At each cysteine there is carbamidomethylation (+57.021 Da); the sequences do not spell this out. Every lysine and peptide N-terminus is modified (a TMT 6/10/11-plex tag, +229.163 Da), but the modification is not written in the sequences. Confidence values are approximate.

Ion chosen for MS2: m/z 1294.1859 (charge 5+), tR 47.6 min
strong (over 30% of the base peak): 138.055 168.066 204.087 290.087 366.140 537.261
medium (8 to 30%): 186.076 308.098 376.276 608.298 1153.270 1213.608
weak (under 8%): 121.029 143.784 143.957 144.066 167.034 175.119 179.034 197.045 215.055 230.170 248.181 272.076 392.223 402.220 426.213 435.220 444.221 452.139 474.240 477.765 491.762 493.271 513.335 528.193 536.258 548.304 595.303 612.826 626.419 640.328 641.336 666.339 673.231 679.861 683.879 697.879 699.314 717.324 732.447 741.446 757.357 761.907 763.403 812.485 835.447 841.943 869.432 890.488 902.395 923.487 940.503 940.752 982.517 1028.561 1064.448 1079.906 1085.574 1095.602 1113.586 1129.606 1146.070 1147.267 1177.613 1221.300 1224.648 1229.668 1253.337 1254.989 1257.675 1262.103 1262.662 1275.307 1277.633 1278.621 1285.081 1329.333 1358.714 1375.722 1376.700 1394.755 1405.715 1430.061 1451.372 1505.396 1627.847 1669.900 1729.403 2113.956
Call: GDTHTQILEGLQFNLTQTSEADIHK plus an N-glycan near 3211 Da; its composition is open, taking the precursor as the M+1 isotope peak
Posterior probability: 90%
Measured neutral mass: 6465.893 Da
Peaks accounted for: 138.055 is HexNAc fragment oxonium | 204.087 is HexNAc oxonium | 366.140 is HexHexNAc oxonium | 168.066 is HexNAc-2H2O oxonium | 186.076 is HexNAc-H2O oxonium | 1153.270 is Y1^3 | 1213.608 is b20-NH3^2 | 376.276 is y1 | 513.335 is y2 | 144.066 is HexNAc fragment oxonium | 626.419 is y3 | 1729.403 is Y1^2 | 641.336 is b10^2 | 491.762 is b7^2 | 528.193 is Hex2HexNAc oxonium | 1085.574 is Y0^3 | 402.220 is b2 | 230.170 is tag ion | 435.220 is b6^2 | 1224.648 is b9 | 612.826 is b9^2 | 1358.714 is y10 | 1028.561 is y7 | 761.907 is b12^2 | 1129.606 is y8 | 982.517 is b7 | 548.304 is b8^2 | 812.485 is y5 | 741.446 is y4 | 1394.755 is b11 | 697.879 is b11^2 | 1095.602 is b8 | 869.432 is b6 | 1257.675 is y9 | 1627.847 is Y0^2 | 640.328 is b4 | 835.447 is b13^2 | 426.213 is b6-H2O^2 | 679.861 is y10^2

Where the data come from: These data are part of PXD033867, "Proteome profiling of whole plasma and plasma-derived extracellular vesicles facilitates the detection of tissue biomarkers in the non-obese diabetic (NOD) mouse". Sample species: Mus musculus. Plasma from pre-diabetic NOD mice (a type 1 diabetes model) was profiled as whole depleted plasma and as plasma-derived extracellular vesicle fractions. The aim was to test whether parallel analysis increases proteome depth and helps find tissue-enriched proteins. The sample: strain: NOD; fraction: HiRIEF fraction 02. Protein digestion was performed with trypsin. Run on Q Exactive HF, fragmented with HCD.